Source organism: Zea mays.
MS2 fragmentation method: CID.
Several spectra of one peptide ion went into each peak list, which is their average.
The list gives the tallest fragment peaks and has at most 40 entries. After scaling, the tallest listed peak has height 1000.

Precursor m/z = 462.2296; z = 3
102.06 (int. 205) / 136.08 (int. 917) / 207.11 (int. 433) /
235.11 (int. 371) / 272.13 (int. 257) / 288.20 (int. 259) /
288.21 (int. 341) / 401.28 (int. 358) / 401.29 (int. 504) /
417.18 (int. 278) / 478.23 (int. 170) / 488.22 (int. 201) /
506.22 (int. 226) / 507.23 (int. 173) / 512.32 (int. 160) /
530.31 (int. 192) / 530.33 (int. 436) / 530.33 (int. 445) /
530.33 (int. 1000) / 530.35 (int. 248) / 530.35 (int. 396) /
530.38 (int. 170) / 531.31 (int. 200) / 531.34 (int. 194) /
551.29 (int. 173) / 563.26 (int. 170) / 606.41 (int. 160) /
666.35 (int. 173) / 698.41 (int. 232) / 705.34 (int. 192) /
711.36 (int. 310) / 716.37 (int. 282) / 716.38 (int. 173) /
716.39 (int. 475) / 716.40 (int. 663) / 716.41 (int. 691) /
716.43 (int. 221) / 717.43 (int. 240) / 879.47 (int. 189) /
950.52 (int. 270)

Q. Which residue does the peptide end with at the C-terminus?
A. Arginine, R.

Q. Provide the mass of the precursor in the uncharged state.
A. The neutral mass is 1383.667 Da, from (m/z − 1.00728) × 3.

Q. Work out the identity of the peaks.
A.
288.21  y2 +LR
401.28  y3 +L
530.33  y4 +E
716.39  y6 +GE
879.47  y7 +Y
950.52  y8 +A
235.11  b2 +AY
506.22  b5 +AEA
512.32  y4-H2O
698.41  y6-H2O
417.18  b4-H2O
488.22  b5-H2O
207.11  a2
478.23  a5
272.13  AEA internal
102.06  immonium E
136.08  immonium Y

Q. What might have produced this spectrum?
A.
1. AYAEAYGEELLR, 0.99

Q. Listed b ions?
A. b2 and b5.

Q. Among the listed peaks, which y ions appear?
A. y2, y3, y4, y6, y7 and y8.

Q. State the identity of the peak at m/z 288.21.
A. m/z 288.21 is labelled y2, which refers to the last 2 residues (LR), charge 1+.